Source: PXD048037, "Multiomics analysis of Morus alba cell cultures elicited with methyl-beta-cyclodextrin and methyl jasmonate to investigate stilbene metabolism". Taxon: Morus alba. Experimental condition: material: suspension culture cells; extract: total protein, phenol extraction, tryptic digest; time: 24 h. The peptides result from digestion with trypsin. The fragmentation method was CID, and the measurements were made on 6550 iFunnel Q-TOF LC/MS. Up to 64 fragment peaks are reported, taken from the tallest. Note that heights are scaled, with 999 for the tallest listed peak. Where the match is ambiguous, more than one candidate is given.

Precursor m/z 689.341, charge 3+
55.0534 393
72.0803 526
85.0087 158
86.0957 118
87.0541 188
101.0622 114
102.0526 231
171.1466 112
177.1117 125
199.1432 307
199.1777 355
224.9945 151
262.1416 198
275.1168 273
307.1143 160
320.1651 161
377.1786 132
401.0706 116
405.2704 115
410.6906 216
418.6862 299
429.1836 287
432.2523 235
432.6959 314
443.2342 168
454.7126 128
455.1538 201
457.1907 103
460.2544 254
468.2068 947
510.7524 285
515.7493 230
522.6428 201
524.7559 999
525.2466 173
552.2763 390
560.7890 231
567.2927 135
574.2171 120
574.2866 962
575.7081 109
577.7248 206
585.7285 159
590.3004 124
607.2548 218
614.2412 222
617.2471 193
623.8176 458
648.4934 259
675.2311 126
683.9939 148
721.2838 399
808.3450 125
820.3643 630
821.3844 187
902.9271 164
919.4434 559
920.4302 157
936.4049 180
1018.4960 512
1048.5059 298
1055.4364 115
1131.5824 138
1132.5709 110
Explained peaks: 262.1416 y2 | 607.2548 y5 | 820.3643 y7 | 410.6906 y7++ | 919.4434 y8 | 1018.4960 y9 | 1131.5824 y10 | 457.1907 b4 | 432.6959 b8++ | 468.2068 b9++ | 1048.5059 b10 | 524.7559 b10++ | 574.2866 b11++ | 623.8176 b12++ | 902.9271 b17++ | 515.7493 b10-H2O++ | 199.1432 internal VV | 72.0803 Imm-V | 86.0957 Imm-L/I | 87.0541 Imm-N
ID: SMTHHNVGALVVVNSEEDK (very likely)
Chemical formula: C86H140N26O31S | Share of listed intensity explained: 49% | Bond coverage: 8 of 18 | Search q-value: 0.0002 | Observed mass: 2065.001 Da